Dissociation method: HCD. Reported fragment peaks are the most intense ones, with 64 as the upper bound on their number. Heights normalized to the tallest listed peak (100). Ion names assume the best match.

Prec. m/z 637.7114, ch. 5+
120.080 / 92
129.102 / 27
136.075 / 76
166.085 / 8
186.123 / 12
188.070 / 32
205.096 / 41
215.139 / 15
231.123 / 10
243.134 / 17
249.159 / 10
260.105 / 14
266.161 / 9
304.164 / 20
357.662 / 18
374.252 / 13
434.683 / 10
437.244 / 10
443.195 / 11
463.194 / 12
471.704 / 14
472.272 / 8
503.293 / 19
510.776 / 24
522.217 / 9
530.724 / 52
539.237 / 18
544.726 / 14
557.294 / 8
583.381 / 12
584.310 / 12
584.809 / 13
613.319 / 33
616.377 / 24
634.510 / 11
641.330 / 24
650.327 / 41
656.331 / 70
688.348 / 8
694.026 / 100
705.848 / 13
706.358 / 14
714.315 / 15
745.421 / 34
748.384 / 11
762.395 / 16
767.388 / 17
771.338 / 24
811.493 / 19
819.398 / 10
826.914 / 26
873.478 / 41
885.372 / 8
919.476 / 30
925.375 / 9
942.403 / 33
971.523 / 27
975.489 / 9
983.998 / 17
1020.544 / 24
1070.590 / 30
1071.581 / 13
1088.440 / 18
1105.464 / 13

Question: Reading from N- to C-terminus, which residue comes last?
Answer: Arginine [R].

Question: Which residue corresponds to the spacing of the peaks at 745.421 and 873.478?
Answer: A difference of 128.057 is observed; it matches glutamine (Q), residue mass 128.059.

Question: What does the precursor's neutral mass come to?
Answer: From (m/z − 1.00728) × 5 we get 3183.521 Da.

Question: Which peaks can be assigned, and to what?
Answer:
374.252,y3 +KAR
503.293,y4 +E
616.377,y5 +L
745.421,y6 +E
873.478,y7 +Q
437.244,y7++
1020.544,y8 +F
510.776,y8++
584.310,y9++ +F
641.330,y10++ +N
705.848,y11++ +E
762.395,y12++ +L
826.914,y13++ +E
919.476,y15++ +GK
613.319,y15+++
983.998,y16++ +E
656.331,y16+++
694.026,y17+++ +I
748.384,y18+++ +Y
767.388,y19+++ +G
266.161,b2 +KH
714.315,b6
357.662,b6++
771.338,b7 +G
885.372,b8 +N
443.195,b8++
942.403,b9 +G
471.704,b9++
1105.464,b10 +Y
975.489,y16-NH3++
434.683,b8-NH3++
925.375,b9-NH3
463.194,b9-NH3++
1088.440,b10-NH3
544.726,b10-NH3++
186.123,int. GK
215.139,int. IE-CO
243.134,int. IE
120.080,immonium F
136.075,immonium Y
584.809,y9++ isotope

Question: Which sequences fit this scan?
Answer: KHFDADGNGYIEGKELENFFQELEKAR 0.99

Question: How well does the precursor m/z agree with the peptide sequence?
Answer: The calculated m/z is 637.7125, so the error is -1.7 ppm.

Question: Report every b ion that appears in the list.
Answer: b2, b6, b7, b8, b9 and b10.

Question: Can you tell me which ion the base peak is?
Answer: m/z 694.026 is due to y17+++, that is, the last 17 residues (IEGKELENFFQELEKAR), charge 3+.